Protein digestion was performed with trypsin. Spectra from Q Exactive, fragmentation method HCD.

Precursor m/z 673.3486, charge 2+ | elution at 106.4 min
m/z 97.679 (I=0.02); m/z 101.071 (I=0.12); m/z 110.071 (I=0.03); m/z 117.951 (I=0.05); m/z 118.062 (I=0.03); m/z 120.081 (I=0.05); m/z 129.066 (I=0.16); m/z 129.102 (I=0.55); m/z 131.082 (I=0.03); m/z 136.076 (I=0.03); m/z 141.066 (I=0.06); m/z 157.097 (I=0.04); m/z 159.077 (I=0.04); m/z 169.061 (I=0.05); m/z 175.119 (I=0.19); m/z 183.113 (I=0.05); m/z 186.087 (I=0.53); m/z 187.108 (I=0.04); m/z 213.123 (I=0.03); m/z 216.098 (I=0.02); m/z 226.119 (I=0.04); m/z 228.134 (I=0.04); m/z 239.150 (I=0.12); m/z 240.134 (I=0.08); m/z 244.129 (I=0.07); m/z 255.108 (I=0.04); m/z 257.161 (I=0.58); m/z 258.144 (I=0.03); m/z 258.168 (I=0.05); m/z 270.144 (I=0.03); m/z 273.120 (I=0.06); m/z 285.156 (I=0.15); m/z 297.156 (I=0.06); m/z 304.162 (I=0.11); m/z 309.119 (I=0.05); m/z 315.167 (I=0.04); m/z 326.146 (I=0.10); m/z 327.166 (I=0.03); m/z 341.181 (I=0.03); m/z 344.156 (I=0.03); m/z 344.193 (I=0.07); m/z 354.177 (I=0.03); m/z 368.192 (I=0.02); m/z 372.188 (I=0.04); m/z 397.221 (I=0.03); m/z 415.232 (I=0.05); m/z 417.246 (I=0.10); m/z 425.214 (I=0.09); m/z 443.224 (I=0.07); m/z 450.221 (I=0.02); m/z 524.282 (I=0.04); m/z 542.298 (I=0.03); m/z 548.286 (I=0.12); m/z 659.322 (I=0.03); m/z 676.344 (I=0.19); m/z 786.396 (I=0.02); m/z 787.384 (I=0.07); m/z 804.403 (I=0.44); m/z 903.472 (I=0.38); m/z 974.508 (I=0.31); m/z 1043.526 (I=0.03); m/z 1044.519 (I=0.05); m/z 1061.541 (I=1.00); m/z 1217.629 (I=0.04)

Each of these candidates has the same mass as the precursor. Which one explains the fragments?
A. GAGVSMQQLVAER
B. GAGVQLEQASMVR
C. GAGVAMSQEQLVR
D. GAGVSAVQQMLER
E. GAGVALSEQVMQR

The answer is D, GAGVSAVQQMLER.

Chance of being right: 99%
Annotated peaks:
* 101.071 = a2
* 129.066 = b2
* 129.102 = internal GV-CO
* 131.082 = internal SA-CO
* 141.066 = internal SA-H2O
* 157.097 = internal GV
* 159.077 = internal SA
* 175.119 = y1
* 186.087 = b3
* 187.108 = internal VS
* 226.119 = internal GVS-H2O
* 228.134 = internal VQ
* 240.134 = internal VSA-H2O
* 244.129 = internal GVS
* 257.161 = a4
* 258.144 = internal VSA
* 285.156 = b4
* 304.162 = y2
* 315.167 = internal AGVS
* 344.193 = a5
* 354.177 = b5-H2O
* 372.188 = b5
* 415.232 = a6
* 417.246 = y3
* 425.214 = b6-H2O
* 443.224 = b6
* 524.282 = b7-H2O
* 542.298 = b7
* 548.286 = y4
* 659.322 = y5-NH3
* 676.344 = y5
* 786.396 = y6-H2O
* 787.384 = y6-NH3
* 804.403 = y6
* 903.472 = y7
* 974.508 = y8
* 1043.526 = y9-H2O
* 1044.519 = y9-NH3
* 1061.541 = y9
* 1217.629 = y11